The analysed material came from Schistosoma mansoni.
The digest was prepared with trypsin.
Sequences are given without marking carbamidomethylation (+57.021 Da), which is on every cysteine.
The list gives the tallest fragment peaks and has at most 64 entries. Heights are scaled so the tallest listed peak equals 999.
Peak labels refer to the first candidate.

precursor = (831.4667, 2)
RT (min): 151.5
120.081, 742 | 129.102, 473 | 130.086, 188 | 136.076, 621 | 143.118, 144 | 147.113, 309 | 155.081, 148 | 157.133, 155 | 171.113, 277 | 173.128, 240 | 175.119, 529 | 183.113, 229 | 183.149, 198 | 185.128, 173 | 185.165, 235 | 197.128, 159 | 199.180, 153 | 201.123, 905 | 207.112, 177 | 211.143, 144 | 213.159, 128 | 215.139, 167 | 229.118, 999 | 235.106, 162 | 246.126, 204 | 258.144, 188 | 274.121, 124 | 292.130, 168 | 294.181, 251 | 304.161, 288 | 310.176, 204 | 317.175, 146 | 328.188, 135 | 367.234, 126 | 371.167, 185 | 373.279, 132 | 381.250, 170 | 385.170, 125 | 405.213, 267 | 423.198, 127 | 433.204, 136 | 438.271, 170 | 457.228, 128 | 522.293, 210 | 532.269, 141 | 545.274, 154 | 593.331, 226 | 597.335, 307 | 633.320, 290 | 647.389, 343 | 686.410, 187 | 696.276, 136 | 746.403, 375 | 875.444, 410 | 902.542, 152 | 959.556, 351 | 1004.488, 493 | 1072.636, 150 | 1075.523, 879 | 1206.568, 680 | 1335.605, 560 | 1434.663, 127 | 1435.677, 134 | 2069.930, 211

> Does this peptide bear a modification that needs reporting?
None to report.

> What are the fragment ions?
147.113 → y1
294.181 → y2
522.293 → y4
593.331 → y5
902.542 → y8
959.556 → y9
1072.636 → y10
746.403 → y14^2
171.113 → b2
129.102 → y1-H2O
130.086 → y1-NH3
405.213 → y3-H2O
143.118 → a2
292.130 → internal AGY
367.234 → internal GPIV
381.250 → internal LGPI
120.081 → Imm-F
136.076 → Imm-Y

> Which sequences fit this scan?
LGQAGYLGPIVAVEFK, 99%